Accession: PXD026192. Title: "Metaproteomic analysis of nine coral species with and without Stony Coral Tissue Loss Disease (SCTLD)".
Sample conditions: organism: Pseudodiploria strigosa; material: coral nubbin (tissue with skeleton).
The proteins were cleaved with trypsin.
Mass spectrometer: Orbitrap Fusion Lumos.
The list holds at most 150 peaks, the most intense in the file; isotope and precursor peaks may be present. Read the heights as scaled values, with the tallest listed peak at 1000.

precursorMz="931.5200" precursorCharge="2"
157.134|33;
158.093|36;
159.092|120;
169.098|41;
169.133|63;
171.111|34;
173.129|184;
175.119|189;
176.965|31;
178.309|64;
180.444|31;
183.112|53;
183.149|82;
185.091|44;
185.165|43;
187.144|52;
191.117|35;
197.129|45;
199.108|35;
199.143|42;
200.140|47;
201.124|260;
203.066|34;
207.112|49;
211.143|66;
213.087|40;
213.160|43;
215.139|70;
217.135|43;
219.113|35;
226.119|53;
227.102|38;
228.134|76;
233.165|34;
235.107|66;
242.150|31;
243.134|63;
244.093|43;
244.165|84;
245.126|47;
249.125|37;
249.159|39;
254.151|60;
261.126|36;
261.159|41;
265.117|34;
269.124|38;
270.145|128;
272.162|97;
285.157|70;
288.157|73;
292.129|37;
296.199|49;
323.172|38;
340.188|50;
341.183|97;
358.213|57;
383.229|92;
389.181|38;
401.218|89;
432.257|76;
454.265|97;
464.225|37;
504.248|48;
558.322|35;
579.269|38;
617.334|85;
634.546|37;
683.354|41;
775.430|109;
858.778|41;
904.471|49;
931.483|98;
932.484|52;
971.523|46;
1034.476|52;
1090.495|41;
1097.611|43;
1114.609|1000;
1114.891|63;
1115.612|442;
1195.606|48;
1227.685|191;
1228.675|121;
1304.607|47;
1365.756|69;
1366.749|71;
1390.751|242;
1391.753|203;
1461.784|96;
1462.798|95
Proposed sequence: SISLAYLPLELTELGSR (prob. 99%)
Molecular formula: C84H140N20O27
Error: +3.1 ppm
Explained intensity: 61%
Bonds covered: 10 of 16
Precursor neutral mass: 1861.025 Da
Residues whose order the peaks leave open: S1-I2, P8-L9, L11-E13, L14-S16
Peak assignments: 158.093 [y1-NH3]; 171.111 [internal LG]; 173.129 [a2]; 175.119 [y1]; 183.112 [b2-H2O]; 183.149 [internal LP-CO]; 187.144 [internal LT-CO]; 197.129 [internal LT-H2O]; 201.124 [b2]; 207.112 [internal AY-CO]; 211.143 [internal LP]; 215.139 [internal LT]; 235.107 [internal AY]; 243.134 [internal LE]; 245.126 [y2-NH3]; 254.151 [internal SLA-H2O]; 270.145 [b3-H2O]; 272.162 [internal SLA]; 288.157 [b3]; 340.188 [internal PLE]; 383.229 [b4-H2O]; 432.257 [y4]; 454.265 [b5-H2O]; 617.334 [b6-H2O]; 775.430 [y7]; 904.471 [y8]; 1114.609 [y10]; 1115.612 [y10 iso1]; 1227.685 [y11]; 1390.751 [y12]; 1391.753 [y12 iso1]; 1461.784 [y13]; 1462.798 [y13 iso1]